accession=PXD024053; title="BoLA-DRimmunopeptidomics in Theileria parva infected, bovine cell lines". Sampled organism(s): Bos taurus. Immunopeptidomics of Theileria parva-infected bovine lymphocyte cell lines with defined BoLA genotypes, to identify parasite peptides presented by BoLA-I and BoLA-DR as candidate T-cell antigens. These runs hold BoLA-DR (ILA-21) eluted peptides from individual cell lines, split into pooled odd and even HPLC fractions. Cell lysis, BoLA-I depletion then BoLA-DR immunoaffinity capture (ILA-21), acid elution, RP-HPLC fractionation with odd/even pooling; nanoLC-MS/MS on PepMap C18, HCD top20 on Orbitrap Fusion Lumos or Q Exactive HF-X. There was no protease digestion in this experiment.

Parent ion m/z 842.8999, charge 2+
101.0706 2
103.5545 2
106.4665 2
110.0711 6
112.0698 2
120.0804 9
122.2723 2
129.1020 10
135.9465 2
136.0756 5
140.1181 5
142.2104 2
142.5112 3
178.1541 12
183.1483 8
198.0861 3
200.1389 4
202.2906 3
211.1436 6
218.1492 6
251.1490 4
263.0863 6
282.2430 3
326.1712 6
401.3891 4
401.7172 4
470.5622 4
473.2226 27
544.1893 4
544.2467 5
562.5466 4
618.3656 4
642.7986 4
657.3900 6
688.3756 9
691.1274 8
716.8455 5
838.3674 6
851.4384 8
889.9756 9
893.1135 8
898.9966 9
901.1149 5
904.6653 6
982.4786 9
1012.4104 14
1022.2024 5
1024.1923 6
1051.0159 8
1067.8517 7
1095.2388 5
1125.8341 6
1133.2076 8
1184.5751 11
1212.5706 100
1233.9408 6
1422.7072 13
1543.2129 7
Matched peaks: {"y(2) +DE": 263.09, "y(4) +PI": 473.22, "b(6)": 688.38, "b(7) +Y": 851.44, "b(8) +M": 982.48, "b(10) +TE": 1212.57, "b(12) +PI": 1422.71, "a(10)": 1184.58, "PI-CO internal": 183.15, "PI internal": 211.14, "PID internal": 326.17, "immonium F": 120.08, "immonium Y": 136.08}
Rank 1: RGFEVVYMTEPIDE
Estimated confidence: 0.90
Modifications: none
Error: +2.3 ppm
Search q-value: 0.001
Order not shown by the fragments: R1-V6, T9-E10, P11-I12, D13-E14